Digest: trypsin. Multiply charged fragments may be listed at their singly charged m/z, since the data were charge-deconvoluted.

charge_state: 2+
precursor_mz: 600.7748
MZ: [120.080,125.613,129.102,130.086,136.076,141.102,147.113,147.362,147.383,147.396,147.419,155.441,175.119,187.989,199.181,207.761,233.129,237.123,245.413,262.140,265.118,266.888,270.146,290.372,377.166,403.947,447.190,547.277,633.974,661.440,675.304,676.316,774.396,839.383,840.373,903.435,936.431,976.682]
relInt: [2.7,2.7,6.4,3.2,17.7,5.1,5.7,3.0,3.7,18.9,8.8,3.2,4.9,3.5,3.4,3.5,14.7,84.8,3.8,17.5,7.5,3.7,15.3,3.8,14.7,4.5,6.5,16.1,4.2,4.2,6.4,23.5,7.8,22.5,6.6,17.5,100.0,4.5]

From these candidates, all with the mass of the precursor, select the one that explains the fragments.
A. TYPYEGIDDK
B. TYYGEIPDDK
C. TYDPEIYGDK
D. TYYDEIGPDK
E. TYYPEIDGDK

Answer: A (TYPYEGIDDK).

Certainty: 99%
Annotation: [(129.10, "y1-H2O"), (130.09, "y1-NH3"), (136.08, "imm(Y)"), (147.11, "y1"), (237.12, "a2"), (262.14, "y2"), (265.12, "b2"), (377.17, "y3"), (447.19, "internal-PYEG"), (547.28, "y5"), (675.30, "internal-PYEGID"), (676.32, "y6"), (839.38, "y7"), (936.43, "y8")]